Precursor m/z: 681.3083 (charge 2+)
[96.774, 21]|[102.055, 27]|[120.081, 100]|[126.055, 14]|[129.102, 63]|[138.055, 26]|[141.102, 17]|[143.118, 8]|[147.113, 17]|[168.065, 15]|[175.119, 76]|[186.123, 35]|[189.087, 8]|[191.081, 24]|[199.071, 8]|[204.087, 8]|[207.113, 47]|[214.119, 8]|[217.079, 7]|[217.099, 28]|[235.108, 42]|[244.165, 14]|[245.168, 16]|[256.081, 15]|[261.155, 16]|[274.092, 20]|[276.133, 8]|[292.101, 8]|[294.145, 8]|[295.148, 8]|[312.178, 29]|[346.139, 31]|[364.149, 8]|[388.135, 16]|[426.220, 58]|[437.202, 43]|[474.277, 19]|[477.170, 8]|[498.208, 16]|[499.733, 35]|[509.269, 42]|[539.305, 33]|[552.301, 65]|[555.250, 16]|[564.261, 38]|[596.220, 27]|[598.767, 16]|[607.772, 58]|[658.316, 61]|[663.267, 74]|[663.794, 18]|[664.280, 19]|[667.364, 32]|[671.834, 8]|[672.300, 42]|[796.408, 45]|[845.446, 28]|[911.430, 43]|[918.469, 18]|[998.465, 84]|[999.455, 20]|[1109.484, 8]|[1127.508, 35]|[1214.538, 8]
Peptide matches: {"FSESDEQINHR": 0.99}
Modified residues: none; Molecular formula: C56H84N18O22; Error: +0.9 ppm; Measured neutral mass: 1360.602 Da; Peptide ends: one end was not made by the enzyme
Peak labels: 120.08 F immonium, 998.47 y(8), 175.12 y(1), 426.22 y(3), 607.77 y(10)++, 207.11 a(2), 796.41 y(6), 911.43 y(7), 235.11 b(2), 672.30 prec-H2O++, 564.26 y(9)++, 499.73 y(8)++, 1127.51 y(9), 539.31 y(4), 667.36 y(5), 346.14 b(3)-H2O, 312.18 y(2), 217.10 b(2)-H2O, 102.06 E immonium, 555.25 y(9)-H2O++, 598.77 y(10)-H2O++, 364.15 b(3), 1214.54 y(10), 295.15 y(2)-NH3

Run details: Conditions of this sample: organism: Synechococcus; treatment: cyanophage infection. The peptides result from digestion with trypsin. How were the spectra acquired? On Q Exactive, using HCD.